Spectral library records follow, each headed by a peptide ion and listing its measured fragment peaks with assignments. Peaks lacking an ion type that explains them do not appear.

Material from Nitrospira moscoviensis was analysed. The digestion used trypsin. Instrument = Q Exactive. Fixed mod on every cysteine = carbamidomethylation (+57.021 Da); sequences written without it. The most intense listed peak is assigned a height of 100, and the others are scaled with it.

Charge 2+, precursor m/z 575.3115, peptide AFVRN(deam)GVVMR
104.0524 (25) = immonium M
112.0869 (21) = immonium R-17
120.0804 (65) = immonium F
158.0922 (20) = y1-17
175.1182 (100) = y1
191.1164 (41) = a2
219.1122 (24) = b2
289.1317 (31) = y2-17
561.3130 (66) = y5
589.3057 (64) = b5
676.3356 (25) = y6
745.3964 (28) = b7
Confidence: very high

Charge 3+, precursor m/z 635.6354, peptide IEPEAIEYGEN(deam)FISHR
136.0751 (100) = immonium Y
175.1177 (40) = y1
185.1270 (12) = AI internal
199.1063 (33) = EP-28 internal
215.1382 (61) = a2
227.1013 (53) = EP internal
243.1322 (22) = b2
298.1382 (76) = PEA internal
399.2081 (31) = y3
512.2888 (37) = y4
540.2676 (22) = b5
659.3609 (46) = y5
774.3888 (42) = y6
960.4622 (20) = y8
1123.5005 (20) = y9
Confidence: very high

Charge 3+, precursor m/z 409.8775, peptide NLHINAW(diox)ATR
86.0966 (27) = immonium L/I
87.0555 (27) = a1
110.0711 (71) = immonium H
112.0867 (5) = immonium R-17
158.0917 (17) = y1-17
173.0913 (8) = AT internal
175.1181 (60) = y1
200.1382 (15) = a2
223.1539 (23) = LH-28 internal
251.1489 (30) = LH internal
259.1390 (14) = y2-17
276.1653 (59) = y2
329.1911 (15) = y3-18
347.2047 (100) = y3
348.1668 (10) = b3-17
365.1919 (44) = b3
436.2278 (7) = HINA internal
461.2483 (4) = b4-17
478.2763 (12) = b4
548.2427 (20) = y4-17
565.2708 (22) = y4
592.3199 (10) = b5
636.3077 (8) = y5
663.3589 (8) = b6
750.3503 (14) = y6
863.4312 (8) = y7
Confidence: high